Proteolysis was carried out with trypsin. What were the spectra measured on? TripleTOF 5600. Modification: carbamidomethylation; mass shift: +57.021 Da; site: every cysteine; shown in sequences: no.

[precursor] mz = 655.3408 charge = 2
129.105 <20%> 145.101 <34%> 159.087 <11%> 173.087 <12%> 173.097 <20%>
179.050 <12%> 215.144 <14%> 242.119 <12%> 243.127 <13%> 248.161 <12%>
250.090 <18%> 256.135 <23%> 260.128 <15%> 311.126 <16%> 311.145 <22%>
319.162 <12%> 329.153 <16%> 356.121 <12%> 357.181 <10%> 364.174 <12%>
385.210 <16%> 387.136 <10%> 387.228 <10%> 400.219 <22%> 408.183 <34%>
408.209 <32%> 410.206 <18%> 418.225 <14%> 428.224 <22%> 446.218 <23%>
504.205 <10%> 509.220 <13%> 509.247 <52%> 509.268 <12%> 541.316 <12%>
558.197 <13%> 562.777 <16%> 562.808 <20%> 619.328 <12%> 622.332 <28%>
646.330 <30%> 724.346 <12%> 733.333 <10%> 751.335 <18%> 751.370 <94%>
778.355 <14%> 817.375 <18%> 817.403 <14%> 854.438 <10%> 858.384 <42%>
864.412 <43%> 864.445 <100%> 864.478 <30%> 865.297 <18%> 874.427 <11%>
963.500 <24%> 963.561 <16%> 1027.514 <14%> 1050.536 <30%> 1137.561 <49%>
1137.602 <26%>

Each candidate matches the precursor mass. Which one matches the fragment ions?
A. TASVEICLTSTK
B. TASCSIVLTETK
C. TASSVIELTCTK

C

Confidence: high, 99%
Peak labels:
248.161,y2
260.128,b3
387.228,int. SSVI
446.218,b5
509.247,y4
622.332,y5
646.330,parent-H2O++
751.370,y6
864.445,y7
963.500,y8
1050.536,y9
1137.602,y10